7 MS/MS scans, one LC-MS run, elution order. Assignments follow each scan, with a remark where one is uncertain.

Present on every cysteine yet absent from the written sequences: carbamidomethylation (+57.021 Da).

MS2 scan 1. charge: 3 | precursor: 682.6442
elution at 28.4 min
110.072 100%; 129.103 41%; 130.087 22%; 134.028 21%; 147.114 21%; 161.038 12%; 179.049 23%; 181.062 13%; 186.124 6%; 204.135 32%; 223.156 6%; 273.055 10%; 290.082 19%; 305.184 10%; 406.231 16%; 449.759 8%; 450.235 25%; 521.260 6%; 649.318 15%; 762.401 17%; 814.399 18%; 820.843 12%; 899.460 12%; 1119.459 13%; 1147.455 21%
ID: CQ[+0.9840]EPCRDTVHIQDTTGK
Conf.: 0.99
Competing matches: n/a
From protein: Fibrinogen gamma chain (FGG, F6W2Y1)
Matched peaks: {"imm H": 110.07, "y1-H2O": 129.10, "y1-NH3": 130.09, "y1": 147.11, "y2-H2O": 186.12, "y2": 204.14, "b2-NH3": 273.06, "b2": 290.08, "y3": 305.18, "y4": 406.23, "y8^2": 450.24, "y5": 521.26, "y6": 649.32, "y7": 762.40, "y14^2": 814.40, "b13^2": 820.84, "y8": 899.46, "a9": 1119.46, "b9": 1147.46}

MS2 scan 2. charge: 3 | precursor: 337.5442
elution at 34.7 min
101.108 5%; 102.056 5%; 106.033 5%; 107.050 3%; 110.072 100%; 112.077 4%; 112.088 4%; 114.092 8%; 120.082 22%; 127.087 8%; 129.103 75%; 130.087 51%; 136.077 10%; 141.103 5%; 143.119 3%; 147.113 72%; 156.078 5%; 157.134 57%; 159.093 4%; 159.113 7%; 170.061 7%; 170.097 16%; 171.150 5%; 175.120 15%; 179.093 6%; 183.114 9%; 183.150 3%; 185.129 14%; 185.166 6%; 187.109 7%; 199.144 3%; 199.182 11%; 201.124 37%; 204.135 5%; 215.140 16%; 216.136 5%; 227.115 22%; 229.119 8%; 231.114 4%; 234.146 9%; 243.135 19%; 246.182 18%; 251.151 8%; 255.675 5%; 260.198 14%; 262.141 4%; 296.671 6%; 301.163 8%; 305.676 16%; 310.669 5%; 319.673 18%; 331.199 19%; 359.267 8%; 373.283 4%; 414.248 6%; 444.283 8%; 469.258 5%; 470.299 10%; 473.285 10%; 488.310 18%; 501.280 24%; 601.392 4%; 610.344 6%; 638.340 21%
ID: unassigned

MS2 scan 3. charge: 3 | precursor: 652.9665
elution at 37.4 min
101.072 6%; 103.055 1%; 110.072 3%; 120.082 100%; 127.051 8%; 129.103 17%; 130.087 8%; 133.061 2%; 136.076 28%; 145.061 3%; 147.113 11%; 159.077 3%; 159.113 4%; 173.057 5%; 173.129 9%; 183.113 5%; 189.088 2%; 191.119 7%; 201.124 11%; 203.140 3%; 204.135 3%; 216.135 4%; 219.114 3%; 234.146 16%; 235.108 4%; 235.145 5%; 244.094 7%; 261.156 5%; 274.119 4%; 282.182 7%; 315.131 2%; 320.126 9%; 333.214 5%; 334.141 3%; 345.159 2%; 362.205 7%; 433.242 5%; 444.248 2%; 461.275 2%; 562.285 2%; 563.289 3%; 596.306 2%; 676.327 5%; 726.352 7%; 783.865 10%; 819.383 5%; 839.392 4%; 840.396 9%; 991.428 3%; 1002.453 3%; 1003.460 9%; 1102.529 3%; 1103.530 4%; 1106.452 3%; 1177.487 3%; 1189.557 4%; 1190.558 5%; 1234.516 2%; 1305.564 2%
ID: GDFADAGNRDNTFN[+0.9840]QVSK
Conf.: 0.75
Competing matches: GDFADAGN[+0.9840]RDNTFNQVSK (confidence 0.10); GDFADAGNRDN[+0.9840]TFNQVSK (confidence 0.10)
From protein: Fibrinogen alpha chain (FGA, A0A3Q2HTG2)
Matched peaks (first sequence): {"imm Q": 101.07, "imm F": 120.08, "y1-H2O": 129.10, "y1-NH3": 130.09, "a2": 145.06, "y1": 147.11, "b2": 173.06, "internal-FA-CO": 191.12, "y2-H2O": 216.14, "internal-FA": 219.11, "y2": 234.15, "internal-N[+0.9840]Q": 244.09, "internal-ADAG": 315.13, "b3": 320.13, "y3": 333.21, "internal-DFA": 334.14, "y4-NH3": 444.25, "y4": 461.28, "y13^2": 726.35, "y14^2": 783.87, "y15^2": 819.38, "b12": 1234.52}

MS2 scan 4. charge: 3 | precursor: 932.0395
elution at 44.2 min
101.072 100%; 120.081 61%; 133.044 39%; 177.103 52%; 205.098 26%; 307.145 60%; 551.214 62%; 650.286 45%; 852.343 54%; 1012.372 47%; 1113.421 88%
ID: GFQCGPCPEGYTGNGVTCSDVDECK
Conf.: 0.90
Competing matches: n/a
From protein: Thrombospondin-4 (THBS4, F7E0P3)
Matched peaks: {"imm Q": 101.07, "imm F": 120.08, "imm C(cam)": 133.04, "a2": 177.10, "b2": 205.10, "y2": 307.15, "y4": 551.21, "y5": 650.29, "y7": 852.34, "y8": 1012.37, "y9": 1113.42}

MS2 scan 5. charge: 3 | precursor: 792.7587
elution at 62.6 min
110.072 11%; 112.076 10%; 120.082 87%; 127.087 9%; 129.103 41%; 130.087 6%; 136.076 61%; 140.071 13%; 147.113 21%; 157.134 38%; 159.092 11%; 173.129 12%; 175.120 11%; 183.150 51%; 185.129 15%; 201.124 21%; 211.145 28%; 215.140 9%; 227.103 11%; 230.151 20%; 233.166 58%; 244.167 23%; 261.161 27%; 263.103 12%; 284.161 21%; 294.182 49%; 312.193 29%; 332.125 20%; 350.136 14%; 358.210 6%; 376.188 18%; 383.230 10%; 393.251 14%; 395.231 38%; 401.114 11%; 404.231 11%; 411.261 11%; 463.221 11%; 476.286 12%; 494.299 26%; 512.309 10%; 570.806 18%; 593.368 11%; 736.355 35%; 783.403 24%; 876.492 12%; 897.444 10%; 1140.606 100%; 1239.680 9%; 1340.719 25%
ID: LFDSYPITVTVPEVVSRN[+0.9840]NPK
Conf.: 0.75
Competing matches: LFDSYPITVTVPEVVSRNN[+0.9840]PK (confidence 0.05)
From protein: Clusterin (CLU, Q29482)
Matched peaks (first sequence): {"imm F": 120.08, "y1-H2O": 129.10, "y1-NH3": 130.09, "imm Y": 136.08, "y1": 147.11, "internal-TV-CO": 173.13, "internal-PI-CO": 183.15, "internal-TV": 201.12, "internal-PI": 211.15, "internal-IT": 215.14, "internal-PE": 227.10, "a2": 233.17, "y2": 244.17, "b2": 261.16, "internal-FD": 263.10, "internal-PIT-H2O": 294.18, "internal-PIT": 312.19, "internal-FDS-H2O": 332.13, "internal-FDS": 350.14, "y3": 358.21, "b3": 376.19, "internal-PITV": 411.26, "b4": 463.22, "internal-PITVT": 512.31, "y10^2": 570.81, "y10": 1140.61, "y11": 1239.68, "y12": 1340.72}

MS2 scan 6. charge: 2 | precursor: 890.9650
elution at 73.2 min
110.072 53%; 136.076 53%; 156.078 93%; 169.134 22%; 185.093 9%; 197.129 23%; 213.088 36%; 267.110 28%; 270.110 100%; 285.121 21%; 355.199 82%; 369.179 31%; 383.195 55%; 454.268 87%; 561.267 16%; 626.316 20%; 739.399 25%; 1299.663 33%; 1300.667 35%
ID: VPDGLPSALEQLYLEH
Conf.: 0.90
Competing matches: n/a
From protein: Fibromodulin (FMOD, A0A9L0QXV6)
Matched peaks: {"imm H": 110.07, "imm Y": 136.08, "y1": 156.08, "a2": 169.13, "internal-PS": 185.09, "b2": 197.13, "internal-PD": 213.09, "y2-H2O": 267.11, "internal-PDG": 270.11, "y2": 285.12, "internal-GLPS": 355.20, "b4": 369.18, "internal-PDGL": 383.20, "y4": 561.27, "internal-PSALEQ": 626.32, "y11": 1299.66, "y11 13C": 1300.67}

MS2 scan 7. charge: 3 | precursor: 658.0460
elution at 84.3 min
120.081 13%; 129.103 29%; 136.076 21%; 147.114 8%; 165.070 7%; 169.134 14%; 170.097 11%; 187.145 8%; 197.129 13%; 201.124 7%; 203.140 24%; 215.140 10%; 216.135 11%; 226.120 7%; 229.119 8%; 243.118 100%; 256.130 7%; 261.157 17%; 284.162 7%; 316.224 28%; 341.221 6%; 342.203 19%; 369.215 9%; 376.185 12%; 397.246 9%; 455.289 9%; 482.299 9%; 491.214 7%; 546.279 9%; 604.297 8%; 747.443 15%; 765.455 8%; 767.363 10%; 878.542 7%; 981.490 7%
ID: LPTGLPVSLLTLYLDN[+0.9840]NK
Conf.: 0.85
Competing matches: n/a
From protein: Lumican (LUM, A0A9L0T021)
Matched peaks: {"y1-H2O": 129.10, "imm Y": 136.08, "y1": 147.11, "internal-PTG": 256.13, "y2": 261.16, "internal-PVS": 284.16, "a4": 341.22, "b4": 369.22, "y3": 376.19, "internal-LPVS": 397.25, "b5": 482.30, "y4": 491.21, "y5": 604.30, "b8-H2O": 747.44, "b8": 765.46, "y6": 767.36, "b9": 878.54, "y8": 981.49}

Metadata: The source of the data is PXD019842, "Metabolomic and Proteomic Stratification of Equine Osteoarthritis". Taxon: Equus caballus. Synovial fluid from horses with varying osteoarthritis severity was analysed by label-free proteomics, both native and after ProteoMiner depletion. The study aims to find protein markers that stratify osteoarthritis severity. The sample: material: synovial fluid; extract: ProteoMiner depleted. Digestion was done with trypsin. Tandem mass spectra were obtained on Q Exactive.